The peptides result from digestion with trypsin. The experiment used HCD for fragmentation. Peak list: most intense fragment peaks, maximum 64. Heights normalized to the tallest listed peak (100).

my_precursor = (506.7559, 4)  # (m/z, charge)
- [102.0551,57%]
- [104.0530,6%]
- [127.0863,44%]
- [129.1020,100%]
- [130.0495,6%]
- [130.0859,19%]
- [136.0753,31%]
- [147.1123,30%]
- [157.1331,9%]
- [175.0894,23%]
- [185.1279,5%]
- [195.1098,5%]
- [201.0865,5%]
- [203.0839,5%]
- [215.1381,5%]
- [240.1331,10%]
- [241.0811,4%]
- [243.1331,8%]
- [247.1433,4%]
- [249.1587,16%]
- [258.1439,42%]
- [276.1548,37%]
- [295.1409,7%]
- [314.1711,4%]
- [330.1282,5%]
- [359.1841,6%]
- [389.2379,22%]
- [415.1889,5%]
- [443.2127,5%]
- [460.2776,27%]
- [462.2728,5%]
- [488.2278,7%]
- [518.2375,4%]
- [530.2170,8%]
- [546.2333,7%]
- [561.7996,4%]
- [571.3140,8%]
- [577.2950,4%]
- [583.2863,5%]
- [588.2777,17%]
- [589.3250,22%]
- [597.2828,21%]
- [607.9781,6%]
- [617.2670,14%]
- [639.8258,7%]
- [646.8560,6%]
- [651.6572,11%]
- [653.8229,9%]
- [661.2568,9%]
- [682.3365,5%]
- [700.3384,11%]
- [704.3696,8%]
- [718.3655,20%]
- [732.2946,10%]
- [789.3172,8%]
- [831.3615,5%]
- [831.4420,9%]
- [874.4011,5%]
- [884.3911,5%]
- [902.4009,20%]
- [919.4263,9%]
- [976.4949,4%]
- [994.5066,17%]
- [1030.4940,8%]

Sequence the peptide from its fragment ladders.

With m/z 506.7559 and charge 4+, the precursor has a neutral mass of 2022.994 Da.

Here is the y series, read from the C-terminus and starting from water plus a proton (19.018):
y1 147.1123: +128.0945 = K
y2 276.1548: +129.0425 = E
y3 389.2379: +113.0831 = L/I
y4 460.2776: +71.0397 = A
y6 718.3655: +258.0879 = maybe E + E
y7 831.4420: +113.0765 = L/I
y8 994.5066: +163.0646 = Y
From: last y ion; to: whole peptide (MH+); difference: 1029.50 = a stretch that the mass alone does not identify

b fragments, read from the N-terminus, starting with one proton (1.007):
b2 203.0839: +202.0766 = a gap that fits A + M, or D + S, or T + T (order open)
b3 359.1841: +156.1002 = R
b4 488.2278: +129.0437 = E
b5 617.2670: +129.0392 = E
b6 732.2946: +115.0276 = maybe D
b7 789.3172: +57.0226 = G
b8 902.4009: +113.0837 = L/I
b9 1030.4940: +128.0931 = K

The steps fix [202.0766 Da]REE[115.0276 Da]GLKYL[258.0879 Da]ALEK, where a mass stands for residues that they leave open. Leu and Ile weigh the same, so both are written L.

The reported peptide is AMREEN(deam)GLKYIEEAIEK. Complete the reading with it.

AM weighs 202.078, for the gap of 202.0766.
N(deam) weighs 115.027, for the gap of 115.0276.
EE weighs 258.085, for the gap of 258.0879.
The whole peptide comes to 2022.993 Da, against 2022.994 measured.

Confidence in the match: 99%
Peak assignments: [(147.1123, "y(1)"), (276.1548, "y(2)"), (389.2379, "y(3)"), (460.2776, "y(4)"), (718.3655, "y(6)"), (831.4420, "y(7)"), (994.5066, "y(8)"), (561.7996, "y(9)^2"), (646.8560, "y(11)^2"), (704.3696, "y(12)^2"), (607.9781, "y(15)^3"), (651.6572, "y(16)^3"), (203.0839, "b(2)"), (359.1841, "b(3)"), (488.2278, "b(4)"), (617.2670, "b(5)"), (732.2946, "b(6)"), (789.3172, "b(7)"), (902.4009, "b(8)"), (1030.4940, "b(9)"), (597.2828, "b(10)^2"), (653.8229, "b(11)^2"), (129.1020, "y(1)-H2O"), (130.0859, "y(1)-NH3"), (258.1439, "y(2)-H2O"), (976.4949, "y(8)-H2O"), (884.3911, "b(8)-H2O"), (588.2777, "b(10)-H2O^2"), (175.0894, "a(2)"), (874.4011, "a(8)"), (157.1331, "internal AI-CO"), (185.1279, "internal AI"), (201.0865, "internal EA"), (215.1381, "internal IE-CO"), (243.1331, "internal IE"), (314.1711, "internal EAI"), (330.1282, "internal EEA"), (415.1889, "internal REE"), (443.2127, "internal IEEA"), (462.2728, "internal GLKY"), (530.2170, "internal REEN(deam)"), (546.2333, "internal MREE"), (102.0551, "imm. E"), (104.0530, "imm. M"), (136.0753, "imm. Y")]